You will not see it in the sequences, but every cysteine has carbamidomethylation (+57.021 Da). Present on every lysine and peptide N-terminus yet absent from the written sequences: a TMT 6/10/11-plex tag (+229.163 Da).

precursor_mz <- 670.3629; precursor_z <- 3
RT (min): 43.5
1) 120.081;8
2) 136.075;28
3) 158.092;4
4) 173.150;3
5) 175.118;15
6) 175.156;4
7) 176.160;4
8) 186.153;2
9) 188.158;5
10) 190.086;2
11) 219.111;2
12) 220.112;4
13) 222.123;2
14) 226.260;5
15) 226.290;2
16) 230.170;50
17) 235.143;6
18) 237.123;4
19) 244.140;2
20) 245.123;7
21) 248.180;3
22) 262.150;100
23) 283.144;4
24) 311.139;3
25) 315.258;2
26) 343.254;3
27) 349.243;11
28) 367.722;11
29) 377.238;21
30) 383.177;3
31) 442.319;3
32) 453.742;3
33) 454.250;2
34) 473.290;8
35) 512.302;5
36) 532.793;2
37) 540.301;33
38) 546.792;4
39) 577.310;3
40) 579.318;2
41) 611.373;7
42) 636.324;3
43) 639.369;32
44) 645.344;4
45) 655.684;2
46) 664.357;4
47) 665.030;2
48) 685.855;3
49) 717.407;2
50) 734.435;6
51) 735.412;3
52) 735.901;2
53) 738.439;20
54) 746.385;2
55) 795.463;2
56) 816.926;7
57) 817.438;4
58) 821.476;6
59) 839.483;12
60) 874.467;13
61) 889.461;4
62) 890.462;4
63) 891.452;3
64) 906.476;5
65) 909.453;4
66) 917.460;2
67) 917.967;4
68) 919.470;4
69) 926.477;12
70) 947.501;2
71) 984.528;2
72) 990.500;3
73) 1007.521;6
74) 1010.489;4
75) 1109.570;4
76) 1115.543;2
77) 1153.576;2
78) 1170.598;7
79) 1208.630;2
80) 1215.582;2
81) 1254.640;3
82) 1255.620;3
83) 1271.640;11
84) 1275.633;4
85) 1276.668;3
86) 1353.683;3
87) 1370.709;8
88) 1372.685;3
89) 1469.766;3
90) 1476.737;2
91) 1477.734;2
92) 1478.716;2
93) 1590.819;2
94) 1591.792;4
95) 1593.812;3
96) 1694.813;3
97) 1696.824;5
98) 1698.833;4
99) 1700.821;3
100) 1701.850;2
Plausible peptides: {"FYVVTYTGDKDSR": "confident"}
Intensity explained: 72%
Cleavages seen: 10 of 12
Protein match: Chromodomain-helicase-DNA-binding protein 3 (CHD3, Q12873)
Protein's organism: Homo sapiens
Precursor neutral mass: 2008.067 Da
Assignments: 262.150 [y2] | 230.170 [cleaved tag] | 540.301 [b2] | 639.369 [b3] | 136.075 [Y immonium] | 377.238 [b1] | 738.439 [b4] | 175.118 [y1] | 874.467 [b11++] | 839.483 [b5] | 1271.640 [y9] | 367.722 [y4++] | 349.243 [a1] | 120.081 [F immonium] | 1370.709 [y10] | 473.290 [internal DK] | 611.373 [a3] | 245.123 [y2-NH3] | 816.926 [y12++] | 1170.598 [y8] | 734.435 [y4] | 821.476 [b5-H2O] | 1007.521 [y7] | 512.302 [a2] | 906.476 [y6] | 664.357 [precursor-H2O+++] | 1275.633 [b9] | 890.462 [y6-NH3 M+1] | 889.461 [y6-NH3] | 645.344 [internal GDKD] | 158.092 [y1-NH3] | 636.324 [y9++] | 685.855 [y10++] | 990.500 [y7-NH3] | 1469.766 [y11] | 1353.683 [y10-NH3] | 453.742 [y6++] | 1153.576 [y8-NH3] | 717.407 [y4-NH3] | 244.140 [y2-H2O] | 984.528 [b6-H2O]

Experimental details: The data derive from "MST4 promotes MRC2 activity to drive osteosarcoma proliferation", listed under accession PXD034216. organism=Homo sapiens. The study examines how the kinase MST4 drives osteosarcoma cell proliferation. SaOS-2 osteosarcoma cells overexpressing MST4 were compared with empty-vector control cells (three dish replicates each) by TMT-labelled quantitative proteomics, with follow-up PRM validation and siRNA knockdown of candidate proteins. Conditions of this sample: strain: SaOS-2; material: osteosarcoma cells; tmt mix: MST4 overexpression and empty vector control, three replicates each. Protease: trypsin. Fragmentation by HCD; spectra measured on Orbitrap Fusion.